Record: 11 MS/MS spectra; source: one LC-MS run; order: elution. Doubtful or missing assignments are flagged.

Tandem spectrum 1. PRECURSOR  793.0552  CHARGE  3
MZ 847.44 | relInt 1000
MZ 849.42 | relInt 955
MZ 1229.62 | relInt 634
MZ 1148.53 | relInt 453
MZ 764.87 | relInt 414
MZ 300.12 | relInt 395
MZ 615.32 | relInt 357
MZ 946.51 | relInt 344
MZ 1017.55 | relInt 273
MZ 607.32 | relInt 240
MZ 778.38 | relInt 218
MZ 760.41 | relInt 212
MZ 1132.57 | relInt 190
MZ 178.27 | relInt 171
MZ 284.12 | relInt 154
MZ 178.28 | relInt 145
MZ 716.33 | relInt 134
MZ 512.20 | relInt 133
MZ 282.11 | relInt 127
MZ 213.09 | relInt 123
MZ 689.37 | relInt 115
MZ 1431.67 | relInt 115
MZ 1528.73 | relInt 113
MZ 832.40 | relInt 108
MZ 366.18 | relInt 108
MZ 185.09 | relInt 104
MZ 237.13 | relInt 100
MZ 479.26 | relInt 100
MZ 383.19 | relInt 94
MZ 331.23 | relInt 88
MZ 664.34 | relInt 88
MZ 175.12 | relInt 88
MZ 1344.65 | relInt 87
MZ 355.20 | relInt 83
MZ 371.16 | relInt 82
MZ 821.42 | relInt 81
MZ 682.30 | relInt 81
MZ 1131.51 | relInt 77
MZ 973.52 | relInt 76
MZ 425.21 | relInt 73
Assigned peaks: no ion series assigned
Proposed peptide: no confident match
Precursor neutral mass: 2376.144 Da

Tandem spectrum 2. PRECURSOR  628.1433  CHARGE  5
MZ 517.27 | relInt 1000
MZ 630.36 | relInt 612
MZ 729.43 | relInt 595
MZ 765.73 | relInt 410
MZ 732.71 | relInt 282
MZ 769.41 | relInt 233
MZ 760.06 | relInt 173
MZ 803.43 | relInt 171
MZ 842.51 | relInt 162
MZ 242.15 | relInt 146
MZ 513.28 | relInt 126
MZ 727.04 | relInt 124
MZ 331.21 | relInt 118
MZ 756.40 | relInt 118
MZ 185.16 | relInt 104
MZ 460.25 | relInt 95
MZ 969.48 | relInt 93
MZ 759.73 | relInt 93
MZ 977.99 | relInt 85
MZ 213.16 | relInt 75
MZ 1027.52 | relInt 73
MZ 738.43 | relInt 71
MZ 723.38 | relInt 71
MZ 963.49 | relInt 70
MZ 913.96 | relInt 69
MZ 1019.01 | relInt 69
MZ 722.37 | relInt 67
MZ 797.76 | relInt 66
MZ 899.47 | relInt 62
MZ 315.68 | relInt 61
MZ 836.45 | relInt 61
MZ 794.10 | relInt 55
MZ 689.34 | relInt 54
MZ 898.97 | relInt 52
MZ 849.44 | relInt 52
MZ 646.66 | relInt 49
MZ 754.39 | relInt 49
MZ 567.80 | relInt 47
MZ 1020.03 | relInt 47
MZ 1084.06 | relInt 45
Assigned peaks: no ion series assigned
Proposed peptide: not identified
Precursor neutral mass: 3135.680 Da

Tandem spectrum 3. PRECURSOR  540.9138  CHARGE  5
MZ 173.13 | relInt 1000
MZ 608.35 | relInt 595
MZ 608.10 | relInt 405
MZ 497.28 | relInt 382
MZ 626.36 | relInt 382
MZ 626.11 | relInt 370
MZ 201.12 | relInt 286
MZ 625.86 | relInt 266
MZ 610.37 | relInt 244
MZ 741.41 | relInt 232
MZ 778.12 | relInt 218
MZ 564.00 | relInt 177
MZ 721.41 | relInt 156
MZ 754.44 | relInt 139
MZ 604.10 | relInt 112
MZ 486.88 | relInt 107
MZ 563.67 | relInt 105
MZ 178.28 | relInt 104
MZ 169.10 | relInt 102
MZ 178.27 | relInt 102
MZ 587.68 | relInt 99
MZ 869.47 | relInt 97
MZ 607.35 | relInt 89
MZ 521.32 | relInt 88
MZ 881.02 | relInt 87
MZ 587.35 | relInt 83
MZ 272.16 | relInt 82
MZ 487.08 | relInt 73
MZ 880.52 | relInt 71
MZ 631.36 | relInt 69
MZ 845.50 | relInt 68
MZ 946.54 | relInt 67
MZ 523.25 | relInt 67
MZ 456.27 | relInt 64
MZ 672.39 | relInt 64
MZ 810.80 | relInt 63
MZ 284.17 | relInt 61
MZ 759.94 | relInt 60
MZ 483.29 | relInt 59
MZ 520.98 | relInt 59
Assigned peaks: 284.17 (y2 +HK), 497.28 (y5 +GGV), 610.37 (y6 +L), 741.41 (y7 +M), 869.47 (y8 +Q), 672.39 (y19+++), 721.41 (y20+++ +F), 778.12 (y22+++ +AV), 201.12 (b2 +SI), 272.16 (b3 +A), 754.44 (b22+++), 173.13 (a2), 169.10 (internal-AP)
Proposed peptide: SIAPAVFGHEAVKKGILLQMLGGVHK
Estimated confidence: 90%
PTMs: none; Calculated monoisotopic mass: 2699.5309 Da; Precursor mass error: +0.6 ppm; Intensity explained: 44%; Species: Saccharomyces cerevisiae; Precursor neutral mass: 2699.533 Da; Stretches of unproven order: S1-I2, A5-V6, G8-L18, G23-V24, H25-K26

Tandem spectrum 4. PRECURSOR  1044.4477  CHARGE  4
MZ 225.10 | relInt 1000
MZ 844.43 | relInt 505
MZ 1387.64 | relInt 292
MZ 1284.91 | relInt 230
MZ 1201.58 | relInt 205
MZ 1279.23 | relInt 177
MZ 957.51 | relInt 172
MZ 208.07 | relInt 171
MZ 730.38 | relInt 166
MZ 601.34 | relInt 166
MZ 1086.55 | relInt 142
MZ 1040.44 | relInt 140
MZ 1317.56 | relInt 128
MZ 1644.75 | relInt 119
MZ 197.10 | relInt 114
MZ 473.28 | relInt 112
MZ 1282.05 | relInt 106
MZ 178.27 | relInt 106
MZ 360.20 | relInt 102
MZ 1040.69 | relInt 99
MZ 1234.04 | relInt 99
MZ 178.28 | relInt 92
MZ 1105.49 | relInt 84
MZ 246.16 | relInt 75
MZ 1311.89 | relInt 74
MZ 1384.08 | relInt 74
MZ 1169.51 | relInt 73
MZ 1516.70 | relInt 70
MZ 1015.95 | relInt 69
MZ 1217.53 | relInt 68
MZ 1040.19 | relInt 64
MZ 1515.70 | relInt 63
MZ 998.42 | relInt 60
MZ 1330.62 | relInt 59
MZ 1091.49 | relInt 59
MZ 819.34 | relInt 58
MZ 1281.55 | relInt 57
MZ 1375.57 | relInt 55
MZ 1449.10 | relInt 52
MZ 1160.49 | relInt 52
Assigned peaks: 246.16 (y2 +AR), 360.20 (y3 +N), 473.28 (y4 +L), 601.34 (y5 +Q), 730.38 (y6 +E), 844.43 (y7 +N), 957.51 (y8 +I), 1086.55 (y9 +E), 1201.58 (y10 +D), 1330.62 (y11 +E), 1387.64 (y12 +G), 1515.70 (y13 +Q), 1644.75 (y14 +E), 1317.56 (y34+++), 225.10 (b2 +SH), 819.34 (b14++), 1160.49 (b21-H3PO4++), 1281.55 (b23-H3PO4++), 197.10 (a2), 1040.19 (precursor-NH3++++), 1040.44 (precursor-NH3++++ iso1), 1040.69 (precursor-NH3++++ iso2), 1282.05 (b23-H3PO4++ iso1), 1516.70 (y13 iso1)
Proposed peptide: SHPENDEDREGEELKNNGES[Phospho]AIEQGEDEINEQLNAR
Estimated confidence: 99%
PTMs: phosphorylation on S20; Calculated monoisotopic mass: 4173.7632 Da; Precursor mass error: -0.4 ppm; Intensity explained: 72%; Species: Saccharomyces cerevisiae; Precursor neutral mass: 4173.762 Da; Stretches of unproven order: S1-H2, P3-L14, K15-I22, A35-R36

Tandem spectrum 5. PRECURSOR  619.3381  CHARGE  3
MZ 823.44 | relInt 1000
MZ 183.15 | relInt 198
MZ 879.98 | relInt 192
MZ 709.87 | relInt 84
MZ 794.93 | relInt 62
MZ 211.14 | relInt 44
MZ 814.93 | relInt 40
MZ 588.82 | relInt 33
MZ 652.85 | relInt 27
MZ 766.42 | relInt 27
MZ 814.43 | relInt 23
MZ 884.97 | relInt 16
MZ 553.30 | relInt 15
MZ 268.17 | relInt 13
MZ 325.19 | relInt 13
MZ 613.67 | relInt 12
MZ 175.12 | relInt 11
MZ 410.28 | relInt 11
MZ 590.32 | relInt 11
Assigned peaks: no ion series assigned
Proposed peptide: no reliable match
Precursor neutral mass: 1854.992 Da

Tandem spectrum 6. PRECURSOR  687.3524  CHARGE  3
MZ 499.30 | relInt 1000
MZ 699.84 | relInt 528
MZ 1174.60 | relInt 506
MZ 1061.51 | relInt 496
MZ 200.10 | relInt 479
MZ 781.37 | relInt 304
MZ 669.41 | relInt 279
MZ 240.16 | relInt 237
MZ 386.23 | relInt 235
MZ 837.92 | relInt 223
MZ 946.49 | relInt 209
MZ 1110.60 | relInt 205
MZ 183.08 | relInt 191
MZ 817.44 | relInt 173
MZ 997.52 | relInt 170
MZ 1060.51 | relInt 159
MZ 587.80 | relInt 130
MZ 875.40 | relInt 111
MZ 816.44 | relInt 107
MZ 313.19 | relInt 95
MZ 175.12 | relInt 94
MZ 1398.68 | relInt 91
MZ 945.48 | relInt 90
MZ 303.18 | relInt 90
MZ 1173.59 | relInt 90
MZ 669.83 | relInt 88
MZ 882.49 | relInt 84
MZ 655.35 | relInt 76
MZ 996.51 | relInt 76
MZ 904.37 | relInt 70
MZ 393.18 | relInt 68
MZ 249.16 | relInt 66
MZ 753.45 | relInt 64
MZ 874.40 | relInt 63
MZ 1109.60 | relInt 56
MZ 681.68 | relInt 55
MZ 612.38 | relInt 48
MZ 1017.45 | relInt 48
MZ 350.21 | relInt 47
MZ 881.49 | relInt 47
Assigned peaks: no ion series assigned
Proposed peptide: unknown
Precursor neutral mass: 2059.035 Da

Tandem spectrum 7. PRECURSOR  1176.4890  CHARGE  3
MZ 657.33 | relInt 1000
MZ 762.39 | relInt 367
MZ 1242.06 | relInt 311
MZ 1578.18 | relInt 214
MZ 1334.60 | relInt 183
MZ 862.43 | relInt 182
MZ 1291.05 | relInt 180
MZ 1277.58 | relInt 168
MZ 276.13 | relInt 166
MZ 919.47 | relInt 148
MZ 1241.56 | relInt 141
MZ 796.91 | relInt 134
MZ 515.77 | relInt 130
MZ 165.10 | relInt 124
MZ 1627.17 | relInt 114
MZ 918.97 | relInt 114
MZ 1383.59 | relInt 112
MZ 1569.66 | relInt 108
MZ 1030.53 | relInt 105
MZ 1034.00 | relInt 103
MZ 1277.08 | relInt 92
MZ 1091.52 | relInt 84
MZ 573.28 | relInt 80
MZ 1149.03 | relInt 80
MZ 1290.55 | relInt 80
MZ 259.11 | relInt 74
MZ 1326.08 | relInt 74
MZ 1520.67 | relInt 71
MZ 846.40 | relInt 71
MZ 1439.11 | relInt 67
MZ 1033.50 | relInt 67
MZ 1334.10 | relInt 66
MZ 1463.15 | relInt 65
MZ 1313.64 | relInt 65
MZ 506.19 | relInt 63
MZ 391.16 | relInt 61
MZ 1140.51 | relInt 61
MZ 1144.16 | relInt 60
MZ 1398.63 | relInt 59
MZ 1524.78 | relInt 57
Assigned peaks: 1030.53 (y8), 515.77 (y8++), 573.28 (y9++ +D), 1313.64 (y11 +PA), 657.33 (y11++), 762.39 (y13++ +PL), 1290.55 (y22++), 1326.08 (y23++ +A), 276.13 (b2 +FQ), 391.16 (b3 +D), 506.19 (b4 +D), 796.91 (y14-H3PO4++), 862.43 (y15-H3PO4++), 918.97 (y16-H3PO4++), 1033.50 (y18-H3PO4++), 1241.56 (y22-H3PO4++), 1277.08 (y23-H3PO4++), 1334.10 (y24-H3PO4++), 259.11 (b2-NH3), 919.47 (y16-H3PO4++ iso1), 1034.00 (y18-H3PO4++ iso1), 1242.06 (y22-H3PO4++ iso1), 1277.58 (y23-H3PO4++ iso1), 1291.05 (y22++ iso1), 1334.60 (y24-H3PO4++ iso1)
Proposed peptide: FQDDEQNAGEDDNDIMS[Phospho]PLPADEEAELQRR
Estimated confidence: 90%
PTMs: phosphorylation on S17; Calculated monoisotopic mass: 3526.4468 Da; Precursor mass error: -0.5 ppm; Intensity explained: 76%; Species: Saccharomyces cerevisiae; Precursor neutral mass: 3526.445 Da; Stretches of unproven order: F1-Q2, E5-N7, G9-S17, P18-L19, P20-A21, E23-R30

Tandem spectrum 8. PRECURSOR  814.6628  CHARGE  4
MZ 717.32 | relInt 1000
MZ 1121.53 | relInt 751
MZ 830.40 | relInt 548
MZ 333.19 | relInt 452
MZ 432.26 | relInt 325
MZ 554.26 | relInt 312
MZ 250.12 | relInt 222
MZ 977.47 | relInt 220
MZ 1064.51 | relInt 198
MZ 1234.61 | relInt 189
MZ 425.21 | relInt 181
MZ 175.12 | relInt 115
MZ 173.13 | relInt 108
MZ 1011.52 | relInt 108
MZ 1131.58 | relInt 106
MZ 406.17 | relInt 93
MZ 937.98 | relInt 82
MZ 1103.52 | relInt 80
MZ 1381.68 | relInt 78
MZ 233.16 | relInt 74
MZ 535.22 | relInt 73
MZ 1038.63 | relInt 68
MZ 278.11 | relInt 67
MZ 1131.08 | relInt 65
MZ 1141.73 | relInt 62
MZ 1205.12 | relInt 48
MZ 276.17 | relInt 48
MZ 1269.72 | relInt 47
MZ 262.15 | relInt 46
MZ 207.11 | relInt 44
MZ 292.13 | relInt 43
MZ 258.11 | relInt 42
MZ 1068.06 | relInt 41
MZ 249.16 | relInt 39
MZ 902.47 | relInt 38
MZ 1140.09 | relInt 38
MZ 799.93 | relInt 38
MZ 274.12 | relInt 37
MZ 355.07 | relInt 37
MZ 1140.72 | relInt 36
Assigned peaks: no ion series assigned
Proposed peptide: unassigned
Precursor neutral mass: 3254.622 Da

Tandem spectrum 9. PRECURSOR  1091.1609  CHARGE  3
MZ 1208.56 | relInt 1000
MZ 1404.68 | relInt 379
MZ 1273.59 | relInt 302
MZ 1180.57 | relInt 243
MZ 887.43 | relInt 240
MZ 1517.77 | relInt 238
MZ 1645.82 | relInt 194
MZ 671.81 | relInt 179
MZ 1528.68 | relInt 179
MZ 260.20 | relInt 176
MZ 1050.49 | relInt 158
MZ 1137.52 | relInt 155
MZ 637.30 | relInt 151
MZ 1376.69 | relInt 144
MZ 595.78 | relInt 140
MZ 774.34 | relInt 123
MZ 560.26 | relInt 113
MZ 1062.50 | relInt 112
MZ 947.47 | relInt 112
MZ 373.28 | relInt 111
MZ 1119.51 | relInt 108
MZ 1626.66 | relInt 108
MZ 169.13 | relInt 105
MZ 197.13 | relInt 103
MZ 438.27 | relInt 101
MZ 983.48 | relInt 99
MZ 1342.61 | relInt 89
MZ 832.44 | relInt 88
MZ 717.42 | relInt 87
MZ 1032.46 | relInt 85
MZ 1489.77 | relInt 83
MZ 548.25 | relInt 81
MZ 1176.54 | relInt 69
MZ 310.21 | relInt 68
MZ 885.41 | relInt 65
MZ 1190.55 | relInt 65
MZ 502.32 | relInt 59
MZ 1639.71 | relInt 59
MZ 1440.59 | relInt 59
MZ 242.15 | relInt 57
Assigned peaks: 260.20 (y2 +IK), 373.28 (y3 +I), 502.32 (y4 +E), 717.42 (y6 +NT), 832.44 (y7 +D), 947.47 (y8 +D), 1062.50 (y9 +D), 1176.54 (y10 +N), 1273.59 (y11 +P), 637.30 (y11++), 1440.59 (y12 +S[Phospho]), 1626.66 (y14 +GE), 1032.46 (y18++), 548.25 (b4), 774.34 (b6 +PE), 887.43 (b7 +I), 1050.49 (b8 +Y), 1137.52 (b9 +S), 1208.56 (b10 +A), 1404.68 (b12 +PV), 1517.77 (b13 +L), 1645.82 (b14 +Q), 1342.61 (y12-H3PO4), 671.81 (y12-H3PO4++), 1528.68 (y14-H3PO4), 885.41 (y16-H3PO4++), 983.48 (y18-H3PO4++), 1119.51 (b9-H2O), 560.26 (b9-H2O++), 1190.55 (b10-H2O), 595.78 (b10-H2O++), 1180.57 (a10), 1376.69 (a12), 1489.77 (a13), 169.13 (internal-PV-CO), 197.13 (internal-PV), 242.15 (internal-LQ), 310.21 (internal-PVL), 438.27 (internal-PVLQ)
Proposed peptide: [Acetyl]-SFDRPEIYSAPVLQGES[Phospho]PNDDDNTEIIK
Estimated confidence: 99%
PTMs: acetylation on the N-terminus and phosphorylation on S17; Calculated monoisotopic mass: 3270.4606 Da; Precursor mass error: +0.1 ppm; Intensity explained: 99%; Species: Saccharomyces cerevisiae; Precursor neutral mass: 3270.461 Da; Stretches of unproven order: S1-R4, P5-E6, P11-V12, G15-E16, N23-T24, I27-K28

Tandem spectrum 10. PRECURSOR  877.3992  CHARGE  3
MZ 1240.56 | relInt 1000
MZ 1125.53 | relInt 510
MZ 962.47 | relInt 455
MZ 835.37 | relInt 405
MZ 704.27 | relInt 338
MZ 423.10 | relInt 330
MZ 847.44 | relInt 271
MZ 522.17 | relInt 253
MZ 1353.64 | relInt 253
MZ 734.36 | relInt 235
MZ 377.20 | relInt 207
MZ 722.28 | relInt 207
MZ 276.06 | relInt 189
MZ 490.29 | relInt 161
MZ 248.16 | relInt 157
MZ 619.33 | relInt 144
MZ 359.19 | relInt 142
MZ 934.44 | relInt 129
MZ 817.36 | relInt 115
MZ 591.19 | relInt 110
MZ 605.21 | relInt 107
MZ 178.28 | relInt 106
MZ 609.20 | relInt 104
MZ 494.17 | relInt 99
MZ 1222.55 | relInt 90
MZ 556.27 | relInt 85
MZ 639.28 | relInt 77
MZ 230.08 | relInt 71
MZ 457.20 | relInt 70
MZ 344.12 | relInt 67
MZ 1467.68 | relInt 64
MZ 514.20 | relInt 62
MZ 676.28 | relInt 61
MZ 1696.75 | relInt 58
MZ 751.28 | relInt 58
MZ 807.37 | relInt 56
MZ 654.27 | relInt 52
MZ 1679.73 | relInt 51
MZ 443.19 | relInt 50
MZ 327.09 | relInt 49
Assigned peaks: 248.16 (y2 +TK), 377.20 (y3 +E), 490.29 (y4 +I), 619.33 (y5 +E), 734.36 (y6 +D), 847.44 (y7 +L), 962.47 (y8 +D), 1125.53 (y9 +Y), 1240.56 (y10 +D), 1353.64 (y11 +L), 1467.68 (y12 +N), 1696.75 (y14 +DN), 276.06 (b2 +DC[Carbamidomethyl]), 423.10 (b3 +M[Oxidation]), 522.17 (b4 +V), 609.20 (b5 +S), 722.28 (b6 +L), 835.37 (b7 +I), 934.44 (b8 +V), 359.19 (y3-H2O), 1222.55 (y10-H2O), 1679.73 (y14-NH3), 591.19 (b5-H2O), 704.27 (b6-H2O), 817.36 (b7-H2O), 494.17 (a4), 807.37 (a7), 230.08 (internal-DN), 344.12 (internal-DNN), 443.19 (internal-VDNN), 457.20 (internal-DNNL)
Proposed peptide: DC[Carbamidomethyl]M[Oxidation]VSLIVDNNLDYDLDEIETK
Estimated confidence: 99%
PTMs: carbamidomethylation on C2 and oxidation on M3; Calculated monoisotopic mass: 2629.1775 Da; Precursor mass error: -0.7 ppm; Intensity explained: 91%; Species: Saccharomyces cerevisiae; Precursor neutral mass: 2629.176 Da; Stretches of unproven order: D1-C2, D9-N10, T21-K22

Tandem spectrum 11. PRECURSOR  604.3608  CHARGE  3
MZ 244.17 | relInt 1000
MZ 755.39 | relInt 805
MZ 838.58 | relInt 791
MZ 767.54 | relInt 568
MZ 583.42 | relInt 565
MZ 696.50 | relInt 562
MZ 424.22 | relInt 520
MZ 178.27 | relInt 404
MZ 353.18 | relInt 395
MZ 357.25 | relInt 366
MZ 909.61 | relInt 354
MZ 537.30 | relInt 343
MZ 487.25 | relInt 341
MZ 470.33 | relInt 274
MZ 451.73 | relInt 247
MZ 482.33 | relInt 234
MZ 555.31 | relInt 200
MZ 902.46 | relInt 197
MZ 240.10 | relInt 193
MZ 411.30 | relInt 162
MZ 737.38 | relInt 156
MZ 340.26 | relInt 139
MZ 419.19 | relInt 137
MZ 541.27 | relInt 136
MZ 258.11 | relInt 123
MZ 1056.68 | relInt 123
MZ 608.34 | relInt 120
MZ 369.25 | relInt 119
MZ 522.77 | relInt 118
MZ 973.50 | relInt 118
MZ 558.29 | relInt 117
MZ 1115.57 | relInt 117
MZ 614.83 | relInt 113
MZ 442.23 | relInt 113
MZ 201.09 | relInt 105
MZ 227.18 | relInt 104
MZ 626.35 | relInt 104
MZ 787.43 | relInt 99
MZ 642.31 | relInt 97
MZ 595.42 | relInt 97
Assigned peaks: 244.17 (y2 +PK), 357.25 (y3 +I), 470.33 (y4 +I), 583.42 (y5 +L), 696.50 (y6 +L), 767.54 (y7 +A), 838.58 (y8 +A), 909.61 (y9 +A), 1056.68 (y10 +F), 258.11 (b2 +EQ), 442.23 (b4 +LA), 555.31 (b5 +I), 626.35 (b6 +A), 755.39 (b7 +E), 902.46 (b8 +F), 973.50 (b9 +A), 1115.57 (b11 +AA), 240.10 (b2-H2O), 353.18 (b3-H2O), 424.22 (b4-H2O), 537.30 (b5-H2O), 608.34 (b6-H2O), 737.38 (b7-H2O), 201.09 (internal-AE), 227.18 (internal-LL), 340.26 (internal-LLI), 369.25 (internal-LAIA), 411.30 (internal-ALLI), 419.19 (internal-AEFA)
Proposed peptide: EQLAIAEFAAALLIIPK
Estimated confidence: 99%
PTMs: none; Calculated monoisotopic mass: 1810.0604 Da; Precursor mass error: +0.1 ppm; Intensity explained: 82%; Species: Saccharomyces cerevisiae; Precursor neutral mass: 1810.061 Da; Stretches of unproven order: E1-Q2, L3-A4, P16-K17

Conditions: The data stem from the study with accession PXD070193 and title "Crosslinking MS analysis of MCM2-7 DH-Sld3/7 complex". Sample organism: Saccharomyces cerevisiae. Sample conditions: run type: fraction series; material: purified MCM2-7 double hexamer-Sld3/Sld7 protein complex; treatment: BS3 crosslinking; dose: 5 mM BS3; extract: tryptic peptides, size exclusion enriched crosslinked peptides; fraction: SEC fraction 7. The proteins had been digested by trypsin. Source instrument: Orbitrap Fusion Lumos.